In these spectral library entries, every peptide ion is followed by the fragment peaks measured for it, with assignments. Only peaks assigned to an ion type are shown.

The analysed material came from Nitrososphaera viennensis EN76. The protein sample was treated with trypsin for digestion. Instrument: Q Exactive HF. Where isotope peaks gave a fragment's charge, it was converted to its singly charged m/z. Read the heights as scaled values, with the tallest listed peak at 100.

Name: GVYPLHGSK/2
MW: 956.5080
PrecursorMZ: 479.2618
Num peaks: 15
70.066 9 immonium P
72.081 8 immonium V
84.081 6 immonium K-NH3
86.097 7 immonium L/I
110.072 5 immonium H
129.102 51 a2+
136.076 100 immonium Y
157.097 12 b2+
291.166 5 y3+
410.214 4 y4-H2O+
428.225 19 y4+
541.309 10 y5+
620.351 7 y6-H2O+
638.362 94 y6+
801.424 49 y7+
Confidence: very high, 99%

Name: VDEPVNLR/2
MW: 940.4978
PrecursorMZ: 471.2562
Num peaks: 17
70.066 21 immonium P
72.081 100 immonium V
84.045 4 immonium E-H2O
86.097 21 immonium L/I
102.055 10 immonium E
175.119 10 y1+
187.107 19 a2+
197.129 5 int(PV)
215.102 33 b2+
245.077 8 int(DE)
288.203 7 y2+
402.245 14 y3+
501.315 13 y4+
598.366 96 y5+
709.400 7 y6-H2O+
727.409 23 y6+
842.436 32 y7+
Confidence: very high, 99%

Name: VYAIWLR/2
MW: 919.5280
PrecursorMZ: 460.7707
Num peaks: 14
72.081 59 immonium V
86.097 31 immonium L/I
136.076 64 immonium Y
159.092 5 immonium W
175.119 12 y1+
235.144 56 a2+
263.139 19 b2+
271.175 6 y2-NH3+
334.176 6 b3+
457.255 7 y3-NH3+
474.282 15 y3+
587.365 15 y4+
658.403 100 y5+
821.467 35 y6+
Confidence: very high, 99%